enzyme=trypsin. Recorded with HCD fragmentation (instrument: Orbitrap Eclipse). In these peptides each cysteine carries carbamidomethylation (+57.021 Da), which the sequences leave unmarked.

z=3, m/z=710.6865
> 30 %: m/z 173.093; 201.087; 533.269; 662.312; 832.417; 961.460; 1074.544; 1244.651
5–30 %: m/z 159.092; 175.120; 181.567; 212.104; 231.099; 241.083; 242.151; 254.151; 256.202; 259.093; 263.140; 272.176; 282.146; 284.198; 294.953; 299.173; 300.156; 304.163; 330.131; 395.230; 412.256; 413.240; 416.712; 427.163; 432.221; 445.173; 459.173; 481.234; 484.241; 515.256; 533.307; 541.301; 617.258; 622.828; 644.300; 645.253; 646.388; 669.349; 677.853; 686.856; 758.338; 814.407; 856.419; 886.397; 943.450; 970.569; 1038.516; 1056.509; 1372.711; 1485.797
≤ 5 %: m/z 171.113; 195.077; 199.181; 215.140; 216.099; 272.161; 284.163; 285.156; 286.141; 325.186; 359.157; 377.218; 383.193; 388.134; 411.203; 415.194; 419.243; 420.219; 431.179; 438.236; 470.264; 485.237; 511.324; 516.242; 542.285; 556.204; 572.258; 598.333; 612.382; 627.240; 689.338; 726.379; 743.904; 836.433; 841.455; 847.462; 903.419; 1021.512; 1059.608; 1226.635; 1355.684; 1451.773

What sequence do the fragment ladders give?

Precursor record: m/z 710.6865 | charge 3+ | neutral mass 2129.038 Da.

The y series goes from the C-terminus, and its starting value is water plus a proton (19.018):
y1 175.120: +156.102 = R
y2 304.163: +129.043 = E
y3 432.221: +128.058 = Q
y4 533.269: +101.048 = T
y5 662.312: +129.043 = E
y? 832.417: +170.105 = a gap that could be A + V, or G + L/I
y? 961.460: +129.043 = E
y? 1074.544: +113.084 = L/I
y? 1244.651: +170.107 = a gap that could be A + V, or G + L/I
y? 1372.711: +128.060 = Q
y? 1485.797: +113.086 = L/I
Interval from the last y ion to the full peptide (MH+): 644.25 = a gap of unknown composition

b ladder, read from the N-terminal end, beginning with a proton (1.007):
b2 201.087: +200.080 = a gap that could be A + E
b3 330.131: +129.044 = E
b4 459.173: +129.042 = E
b5 645.253: +186.080 = W
b6 758.338: +113.085 = L/I
b7 886.397: +128.059 = Q
b? 1056.509: +170.112 = a gap that could be A + V, or G + L/I

These steps get as far as <200.080>EEWLQ<170.112>LE<170.105>ETQER, leaving the gaps open. Leu and Ile weigh the same, so both are written L.

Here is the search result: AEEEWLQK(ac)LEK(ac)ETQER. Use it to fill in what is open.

The gap of 200.080 is AE, calculated 200.080.
The gap of 170.112 is K(ac), calculated 170.106.
The gap of 170.105 is K(ac), calculated 170.106.
Calculated mass 2129.028 Da; observed 2129.038 Da.

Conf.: probable
Peaks accounted for: 159.092 -> W immonium, 173.093 -> a2, 175.120 -> y1, 201.087 -> b2, 231.099 -> internal-ET, 241.083 -> internal-EE-18, 242.151 -> internal-LQ, 256.202 -> internal-K(ac)L-28, 259.093 -> internal-EE, 272.161 -> internal-EK(ac)-28, 282.146 -> internal-EK(ac)-18, 284.198 -> internal-K(ac)L, 299.173 -> internal-QK(ac), 300.156 -> internal-EK(ac), 304.163 -> y2, 330.131 -> b3, 359.157 -> internal-ETQ, 388.134 -> internal-EEE, 395.230 -> internal-K(ac)LE-18, 412.256 -> internal-LQK(ac), 413.240 -> internal-K(ac)LE, 415.194 -> y3-17, 416.712 -> y6^2, 427.163 -> internal-EEW-18, 431.179 -> a4, 432.221 -> y3, 445.173 -> internal-EEW, 459.173 -> b4, 481.234 -> y7^2, 515.256 -> y4-18, 516.242 -> y4-17, 533.269 -> y4, 541.301 -> internal-QK(ac)LE, 542.285 -> internal-LEK(ac)E, 598.333 -> internal-WLQK(ac), 617.258 -> a5, 622.828 -> y9^2, 627.240 -> b5-18, 644.300 -> y5-18, 645.253 -> b5, 662.312 -> y5, 677.853 -> y10-18^2, 686.856 -> y10^2, 758.338 -> b6, 814.407 -> y6-18, 832.417 -> y6, 836.433 -> y12^2, 886.397 -> b7, 943.450 -> y7-18, 961.460 -> y7, 1056.509 -> b8, 1074.544 -> y8, 1226.635 -> y9-18, 1244.651 -> y9, 1355.684 -> y10-17, 1372.711 -> y10, 1485.797 -> y11